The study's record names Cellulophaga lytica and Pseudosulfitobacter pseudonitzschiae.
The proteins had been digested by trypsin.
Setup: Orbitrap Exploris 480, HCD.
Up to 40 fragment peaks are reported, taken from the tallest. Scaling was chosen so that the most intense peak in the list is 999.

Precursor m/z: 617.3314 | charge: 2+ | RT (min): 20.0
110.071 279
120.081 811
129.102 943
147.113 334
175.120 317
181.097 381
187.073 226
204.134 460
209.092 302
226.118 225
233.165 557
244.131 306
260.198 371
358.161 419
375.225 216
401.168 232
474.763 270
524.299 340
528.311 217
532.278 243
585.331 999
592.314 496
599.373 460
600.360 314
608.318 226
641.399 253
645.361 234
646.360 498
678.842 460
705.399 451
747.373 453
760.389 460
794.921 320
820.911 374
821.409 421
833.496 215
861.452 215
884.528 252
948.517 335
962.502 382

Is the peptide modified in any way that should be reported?
Yes, report oxidation on M8.

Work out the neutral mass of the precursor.
That works out to 1232.648 Da: (m/z − 1.00728) × 2.

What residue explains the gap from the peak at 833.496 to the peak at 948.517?
The interval measures 115.021 and matches aspartate (D), residue mass 115.027.

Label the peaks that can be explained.
y1 +K (147.11); y2 +G (204.13); y6 (592.31); y7 +L (705.40); y8 +K (833.50); y9 +D (948.52); y9²⁺ (474.76); y10²⁺ +V (524.30); b2 +AD (187.07); b4 +VD (401.17); y1-H2O (129.10); y6-CH4SO (528.31); y7-CH4SO (641.40); y9-CH4SO (884.53); precursor-CH4SO²⁺ (585.33); precursor-H2O²⁺ (608.32)

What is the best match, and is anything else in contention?
ADVDKLGM(+15.99)ALGK, 0.99